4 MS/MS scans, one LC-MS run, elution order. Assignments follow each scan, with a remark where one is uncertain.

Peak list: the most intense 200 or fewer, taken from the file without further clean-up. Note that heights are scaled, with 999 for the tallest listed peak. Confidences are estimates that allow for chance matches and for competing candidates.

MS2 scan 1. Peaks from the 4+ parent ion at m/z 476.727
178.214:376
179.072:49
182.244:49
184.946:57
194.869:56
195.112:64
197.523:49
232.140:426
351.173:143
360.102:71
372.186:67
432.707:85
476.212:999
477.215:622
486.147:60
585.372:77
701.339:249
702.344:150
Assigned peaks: y5 at 701.34, y5++ at 351.17, y6++ +Y at 432.71, b2 +K[+114.0429]E at 372.19, internal-DED at 360.10, y5 isotope at 702.34
Peptide candidates:
1. K[+114.0429]EPVDEDLYPEHYR (0.60)
Observed mass: 1902.879 Da

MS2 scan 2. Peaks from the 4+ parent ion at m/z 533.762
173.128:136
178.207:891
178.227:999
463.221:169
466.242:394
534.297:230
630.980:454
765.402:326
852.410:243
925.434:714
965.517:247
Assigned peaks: y4 at 466.24, y6 +GK[+114.0429] at 765.40, y7 +C[+57.0215] at 925.43, y7++ at 463.22
Peptide candidates:
1. GGQGPRPNIC[+57.0215]GIC[+57.0215]GK[+114.0429]SFGR (0.60)
Observed mass: 2131.019 Da

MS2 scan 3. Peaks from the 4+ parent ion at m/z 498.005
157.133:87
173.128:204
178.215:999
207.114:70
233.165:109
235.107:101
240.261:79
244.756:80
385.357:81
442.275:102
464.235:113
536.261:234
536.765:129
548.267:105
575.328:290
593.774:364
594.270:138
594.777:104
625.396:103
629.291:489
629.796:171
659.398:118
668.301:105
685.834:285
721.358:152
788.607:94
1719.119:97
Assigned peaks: y4 at 548.27, y6++ +HK[+114.0429] at 464.24, y8++ +GS at 536.26, y9++ +D at 593.77, y10++ +A at 629.29, y11++ +L at 685.83, y12++ +A at 721.36, a2 at 173.13, internal-SF-CO at 207.11, internal-SF at 235.11, y8++ isotope at 536.77, y9++ isotope at 594.27, y9++ 2nd isotope at 594.78, y10++ isotope at 629.80
Peptide candidates:
1. LSLSFALADGSHK[+114.0429]NMQR (0.90)
Formula: C84H137N27O27S | Monoisotopic mass: 1987.9898 Da | Share of listed intensity explained: 53% | Cleavages seen: 7 of 16 | Protein match: 2',5'-phosphodiesterase 12 (PDE12, Q6L8Q7) | Observed mass: 1987.991 Da | Order taken from the database: L1-F5, G10-S11, H12-K13, N14-R17

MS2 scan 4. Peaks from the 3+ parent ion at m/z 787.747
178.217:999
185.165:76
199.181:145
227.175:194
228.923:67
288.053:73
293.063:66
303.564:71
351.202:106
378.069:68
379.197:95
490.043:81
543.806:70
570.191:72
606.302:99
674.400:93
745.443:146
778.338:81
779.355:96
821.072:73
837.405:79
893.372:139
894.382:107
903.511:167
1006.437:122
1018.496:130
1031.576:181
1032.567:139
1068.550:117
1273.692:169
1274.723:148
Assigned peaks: y5 at 674.40, y6 +A at 745.44, y8 +SA at 903.51, y9 +Q at 1031.58, y10 +K[+114.0429] at 1273.69, y18++ at 1018.50, b2 +IL at 227.18, a2 at 199.18
Peptide candidates:
1. ILVAGDSMDSVK[+114.0429]QSAALC[+57.0215]LLR (0.90)
Formula: C99H173N29O33S2 | Monoisotopic mass: 2360.2192 Da | Share of listed intensity explained: 29% | Cleavages seen: 7 of 20 | Protein match: AP-2 complex subunit alpha-1 (AP2A1, O95782) | Observed mass: 2360.219 Da | Order taken from the database: A4-V11, S14-A15, L17-R21

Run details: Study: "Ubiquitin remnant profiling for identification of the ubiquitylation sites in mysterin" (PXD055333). Taxon: Homo sapiens. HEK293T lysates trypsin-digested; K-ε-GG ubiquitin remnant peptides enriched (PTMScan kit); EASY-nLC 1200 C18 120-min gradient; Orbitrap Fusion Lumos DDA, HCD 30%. Recorded for this sample: strain: HEK293T; material: cells; extract: K-ε-GG ubiquitin remnant peptide enrichment. Digested with trypsin. Instrument = Orbitrap Fusion Lumos; fragmentation = HCD.